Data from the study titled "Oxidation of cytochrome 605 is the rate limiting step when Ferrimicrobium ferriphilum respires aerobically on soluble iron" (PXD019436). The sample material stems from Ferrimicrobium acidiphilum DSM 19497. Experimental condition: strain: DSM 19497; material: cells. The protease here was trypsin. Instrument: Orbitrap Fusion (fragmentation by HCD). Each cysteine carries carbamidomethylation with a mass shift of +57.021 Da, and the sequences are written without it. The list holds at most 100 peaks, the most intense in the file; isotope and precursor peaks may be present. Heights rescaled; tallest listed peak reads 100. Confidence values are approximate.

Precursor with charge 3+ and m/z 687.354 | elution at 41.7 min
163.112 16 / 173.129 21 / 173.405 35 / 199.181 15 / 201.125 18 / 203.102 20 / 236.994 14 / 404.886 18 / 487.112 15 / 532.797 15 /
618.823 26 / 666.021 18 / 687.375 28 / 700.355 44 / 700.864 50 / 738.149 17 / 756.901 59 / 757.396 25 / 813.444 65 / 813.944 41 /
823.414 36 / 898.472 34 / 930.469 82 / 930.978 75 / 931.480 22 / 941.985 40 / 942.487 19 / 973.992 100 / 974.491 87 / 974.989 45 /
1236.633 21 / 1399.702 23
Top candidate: ISSM[+15.9949]LLYGDLKDWYLAR (0.99)
Mods: oxidation on M4
Formula: C95H146N22O27S
Theoretical neutral mass: 2059.0448 Da
Share of listed intensity explained: 80%
Bonds covered: 8 of 16
Neutral mass: 2059.040 Da
Residues whose order the peaks leave open: S3-M4, G8-D9, L10-K11, D12-R17
Annotation: 973.992 (y16^2) | 974.491 (y16^2 M+1) | 930.469 (y15^2) | 930.978 (y15^2 M+1) | 813.444 (y13^2) | 756.901 (y12^2) | 974.989 (y16^2 M+2) | 700.355 (y11^2) | 813.944 (y13^2 M+1) | 941.985 (y16-64^2) | 823.414 (y6) | 898.472 (y15-64^2) | 618.823 (y10^2) | 757.396 (y12^2 M+1) | 1399.702 (y11) | 931.480 (y15^2 M+2) | 173.129 (a2) | 1236.633 (y10) | 942.487 (y16-64^2 M+1) | 201.125 (b2) | 666.021 (parent-64^3) | 532.797 (y8^2)